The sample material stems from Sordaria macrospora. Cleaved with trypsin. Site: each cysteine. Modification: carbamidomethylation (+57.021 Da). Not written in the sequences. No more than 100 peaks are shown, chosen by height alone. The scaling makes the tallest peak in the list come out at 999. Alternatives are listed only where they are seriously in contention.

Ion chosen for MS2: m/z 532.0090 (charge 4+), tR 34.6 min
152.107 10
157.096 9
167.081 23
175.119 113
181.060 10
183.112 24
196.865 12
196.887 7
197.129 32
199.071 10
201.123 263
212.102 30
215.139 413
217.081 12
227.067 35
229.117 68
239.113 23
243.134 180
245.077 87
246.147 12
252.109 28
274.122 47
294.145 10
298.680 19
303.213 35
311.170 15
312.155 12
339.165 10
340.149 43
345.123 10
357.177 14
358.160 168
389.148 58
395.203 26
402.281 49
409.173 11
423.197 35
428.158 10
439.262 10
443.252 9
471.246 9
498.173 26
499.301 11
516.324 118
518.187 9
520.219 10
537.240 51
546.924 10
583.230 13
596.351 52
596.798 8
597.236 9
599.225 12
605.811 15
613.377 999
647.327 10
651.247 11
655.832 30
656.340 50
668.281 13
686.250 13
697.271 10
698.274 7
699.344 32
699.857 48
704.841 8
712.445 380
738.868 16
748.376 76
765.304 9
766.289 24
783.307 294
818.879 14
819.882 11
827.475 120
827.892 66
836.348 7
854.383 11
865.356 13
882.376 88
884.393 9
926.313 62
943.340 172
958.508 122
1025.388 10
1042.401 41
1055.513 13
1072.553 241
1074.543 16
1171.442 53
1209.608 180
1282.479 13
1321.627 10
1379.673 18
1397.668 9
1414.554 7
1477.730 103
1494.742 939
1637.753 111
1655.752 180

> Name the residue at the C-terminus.
Arginine, written R.

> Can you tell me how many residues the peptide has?
18 residues long.

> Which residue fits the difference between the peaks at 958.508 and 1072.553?
Delta = 114.045; match: asparagine (N) (residue mass 114.043).

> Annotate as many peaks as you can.
613.377: y5
1494.742: y13
215.139: a2
712.445: y6
201.123: int. DL-28
1072.553: y9
1209.608: y10
243.134: b2
358.160: b3
958.508: y8
827.475: y7
516.324: y4
175.119: y1
1637.753: y14-17
1477.730: y13-17
245.077: int. ED
229.117: int. DL
827.892: y14^2
389.148: int. DLC
596.351: y5-17
537.240: int. PSTHN
402.281: y3
274.122: int. LC
340.149: b3-18
227.067: int. ED-18
303.213: y2
423.197: int. PSTH
197.129: int. VP
699.344: y12^2
212.102: int. PN
655.832: y11^2
252.109: int. HN
498.173: int. HNMD
239.113: int. TH
298.680: y5-17^2
1379.673: y12-18
738.868: y13-18^2
311.170: int. VPN
818.879: y14-18^2
668.281: int. PSTHNM
312.155: int. DVP
217.081: int. ED-28
499.301: y4-17
345.123: int. CPS
647.327: y11-17^2
439.262: int. PNVK
443.252: a4
471.246: b4
518.187: int. EDLC
596.798: y10-17^2

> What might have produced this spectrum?
LEDLCPSTHNMDVPNVKR
Probability correct: 0.99
Lower-ranked matches: n/a